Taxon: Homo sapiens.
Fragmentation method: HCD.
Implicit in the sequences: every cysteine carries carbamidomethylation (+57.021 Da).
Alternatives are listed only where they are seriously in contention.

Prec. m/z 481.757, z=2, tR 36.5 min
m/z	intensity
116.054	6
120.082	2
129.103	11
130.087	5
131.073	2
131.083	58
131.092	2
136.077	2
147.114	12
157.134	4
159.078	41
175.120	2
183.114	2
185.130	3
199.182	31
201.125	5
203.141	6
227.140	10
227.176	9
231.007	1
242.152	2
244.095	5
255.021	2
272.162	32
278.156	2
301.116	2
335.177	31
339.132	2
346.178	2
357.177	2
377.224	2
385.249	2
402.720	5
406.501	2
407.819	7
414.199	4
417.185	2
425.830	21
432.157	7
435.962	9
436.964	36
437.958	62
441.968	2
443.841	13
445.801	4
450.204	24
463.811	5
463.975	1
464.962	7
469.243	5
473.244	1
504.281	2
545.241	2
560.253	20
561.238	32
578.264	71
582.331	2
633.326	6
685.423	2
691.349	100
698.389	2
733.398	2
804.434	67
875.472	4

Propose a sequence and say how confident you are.
  SALIQDGMK | 99%

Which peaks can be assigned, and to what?
y1-H2O	129.103
y1-NH3	130.087
a2	131.083
y1	147.114
internal AL-CO	157.134
b2	159.078
internal AL	185.130
internal LI-CO	199.182
internal LI	227.176
internal IQ	242.152
internal QD	244.095
b3	272.162
y2	278.156
internal QDG	301.116
y3	335.177
y6(2+)	346.178
internal IQD	357.177
b4	385.249
y7(2+)	402.720
internal IQDG	414.199
internal QDGM	432.157
y4	450.204
p-NH3(2+)	473.244
y5-H2O	560.253
y5-NH3	561.238
y5	578.264
y6	691.349
y7	804.434
y8	875.472

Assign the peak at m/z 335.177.
The signal at m/z 335.177 is annotated y3: the last 3 residues (GMK), charge 1+.

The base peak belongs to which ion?
m/z 691.349 = y6; the last 6 residues (IQDGMK), charge 1+.

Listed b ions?
b2, b3 and b4.

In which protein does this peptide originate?
Interleukin-1 receptor-like 2 (IL1RL2, Q9HB29), residues 474 to 482.